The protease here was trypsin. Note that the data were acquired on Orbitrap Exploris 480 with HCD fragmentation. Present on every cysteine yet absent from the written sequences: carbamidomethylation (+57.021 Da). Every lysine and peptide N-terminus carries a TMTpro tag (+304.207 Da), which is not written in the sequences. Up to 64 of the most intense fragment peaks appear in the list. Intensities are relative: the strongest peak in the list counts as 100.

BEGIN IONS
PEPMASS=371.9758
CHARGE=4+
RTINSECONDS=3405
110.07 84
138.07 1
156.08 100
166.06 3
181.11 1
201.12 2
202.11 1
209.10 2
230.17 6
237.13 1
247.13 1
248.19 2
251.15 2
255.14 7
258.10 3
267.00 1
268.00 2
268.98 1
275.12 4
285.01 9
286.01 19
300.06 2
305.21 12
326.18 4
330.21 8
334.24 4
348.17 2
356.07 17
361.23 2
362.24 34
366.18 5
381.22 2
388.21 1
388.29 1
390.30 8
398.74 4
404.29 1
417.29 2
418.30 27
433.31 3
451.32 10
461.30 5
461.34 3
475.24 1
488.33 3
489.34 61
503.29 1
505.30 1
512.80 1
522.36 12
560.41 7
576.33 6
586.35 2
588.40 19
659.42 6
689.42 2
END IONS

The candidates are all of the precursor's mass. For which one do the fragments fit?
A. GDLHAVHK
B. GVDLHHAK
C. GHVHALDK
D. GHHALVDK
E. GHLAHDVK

B. Per candidate, the matched b and y ions number 2 for A, 10 for B, 2 for C, 2 for D and 2 for E.

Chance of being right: 99%
Marked peaks:
imm(H) 110.07
b1 362.24
y2 522.36
tag ion 305.21
y1 451.32
y3 2+ 330.21
y3 659.42
b3 576.33
internal DLH 366.18
b2 461.30
a1 334.24
y4 2+ 398.74
a2 433.31
b4 689.42
y6 2+ 512.80
internal LHH 388.21